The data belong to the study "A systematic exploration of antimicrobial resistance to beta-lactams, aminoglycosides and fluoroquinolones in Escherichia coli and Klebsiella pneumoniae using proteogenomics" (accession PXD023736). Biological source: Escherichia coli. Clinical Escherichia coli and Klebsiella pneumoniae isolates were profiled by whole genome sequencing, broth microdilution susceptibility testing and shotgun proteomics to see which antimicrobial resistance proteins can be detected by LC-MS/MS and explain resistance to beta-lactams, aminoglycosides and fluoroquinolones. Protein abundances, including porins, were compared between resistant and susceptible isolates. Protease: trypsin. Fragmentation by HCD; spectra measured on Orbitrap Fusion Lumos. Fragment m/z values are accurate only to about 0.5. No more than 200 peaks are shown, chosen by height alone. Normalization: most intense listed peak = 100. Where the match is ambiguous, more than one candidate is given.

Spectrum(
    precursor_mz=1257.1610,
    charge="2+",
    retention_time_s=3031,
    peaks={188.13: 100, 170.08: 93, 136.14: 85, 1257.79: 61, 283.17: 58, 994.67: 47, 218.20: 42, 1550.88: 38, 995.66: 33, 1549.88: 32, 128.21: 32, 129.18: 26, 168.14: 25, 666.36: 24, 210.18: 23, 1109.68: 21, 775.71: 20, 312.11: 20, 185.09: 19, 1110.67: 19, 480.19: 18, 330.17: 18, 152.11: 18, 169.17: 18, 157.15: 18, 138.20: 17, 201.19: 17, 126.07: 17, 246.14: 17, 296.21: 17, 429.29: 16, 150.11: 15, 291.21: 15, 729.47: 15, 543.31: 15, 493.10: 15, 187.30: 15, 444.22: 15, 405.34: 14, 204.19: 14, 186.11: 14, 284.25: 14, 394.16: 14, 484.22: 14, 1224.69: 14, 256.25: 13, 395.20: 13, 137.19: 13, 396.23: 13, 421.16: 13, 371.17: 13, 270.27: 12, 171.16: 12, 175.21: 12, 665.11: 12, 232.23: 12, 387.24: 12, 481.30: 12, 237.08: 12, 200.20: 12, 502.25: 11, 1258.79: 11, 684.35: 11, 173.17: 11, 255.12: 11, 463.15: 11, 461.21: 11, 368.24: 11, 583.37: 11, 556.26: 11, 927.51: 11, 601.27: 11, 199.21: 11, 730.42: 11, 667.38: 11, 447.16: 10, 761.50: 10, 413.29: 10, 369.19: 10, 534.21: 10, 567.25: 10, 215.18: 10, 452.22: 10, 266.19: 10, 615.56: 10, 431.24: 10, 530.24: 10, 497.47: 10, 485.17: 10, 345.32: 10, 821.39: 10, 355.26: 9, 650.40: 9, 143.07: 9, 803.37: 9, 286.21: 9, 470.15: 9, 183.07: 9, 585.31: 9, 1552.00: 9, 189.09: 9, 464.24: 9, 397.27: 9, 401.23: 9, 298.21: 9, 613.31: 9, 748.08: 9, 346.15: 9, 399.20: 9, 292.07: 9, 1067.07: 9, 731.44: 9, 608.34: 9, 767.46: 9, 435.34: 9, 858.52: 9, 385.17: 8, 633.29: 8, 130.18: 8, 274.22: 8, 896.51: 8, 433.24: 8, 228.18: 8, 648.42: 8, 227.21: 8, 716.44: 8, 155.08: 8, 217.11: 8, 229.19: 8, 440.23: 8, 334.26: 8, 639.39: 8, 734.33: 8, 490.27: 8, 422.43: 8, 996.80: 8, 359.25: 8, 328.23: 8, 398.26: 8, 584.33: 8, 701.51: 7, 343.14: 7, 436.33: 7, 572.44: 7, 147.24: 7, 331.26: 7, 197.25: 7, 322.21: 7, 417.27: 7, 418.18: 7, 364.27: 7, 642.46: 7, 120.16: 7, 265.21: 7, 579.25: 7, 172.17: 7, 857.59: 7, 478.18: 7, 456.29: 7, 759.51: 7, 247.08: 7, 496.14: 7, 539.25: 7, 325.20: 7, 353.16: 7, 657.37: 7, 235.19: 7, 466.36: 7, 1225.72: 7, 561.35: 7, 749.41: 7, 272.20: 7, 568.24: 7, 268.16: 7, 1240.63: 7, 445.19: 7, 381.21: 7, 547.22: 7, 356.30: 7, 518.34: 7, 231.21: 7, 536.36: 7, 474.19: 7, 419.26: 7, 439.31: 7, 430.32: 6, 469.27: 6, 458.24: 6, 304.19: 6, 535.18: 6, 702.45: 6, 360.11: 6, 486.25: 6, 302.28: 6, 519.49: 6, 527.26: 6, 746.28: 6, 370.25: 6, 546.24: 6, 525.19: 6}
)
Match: VTLDTATYVPIDDDHKWVVLGR, 99%
Elemental formula: C114H177N29O35
Precursor error: +4.5 ppm
Explained intensity: 21%
Cleavages seen: 15 of 21
Protein match: Outer membrane protein assembly factor BamA (bamA, P0A942)
Position in protein: 611-632
Stretches of unproven order: V1-T2, L3-D4, T7-V9, P10-D12
Peak labels: 175.21: y_1 | 232.23: y_2 | 345.32: y_3 | 444.22: y_4 | 543.31: y_5 | 729.47: y_6 | 857.59: y_7 | 994.67: y_8 | 1109.68: y_9 | 1224.69: y_10 | 1549.88: y_13 | 201.19: b_2 | 429.29: b_4 | 530.24: b_5 | 601.27: b_6 | 157.15: y_1-H2O | 328.23: y_3-NH3 | 183.07: b_2-H2O | 296.21: b_3-H2O | 583.37: b_6-H2O | 684.35: b_7-H2O | 173.17: a_2 | 286.21: a_3 | 401.23: a_4 | 502.25: a_5 | 136.14: immonium Y | 995.66: y_8+i | 1225.72: y_10+i | 1550.88: y_13+i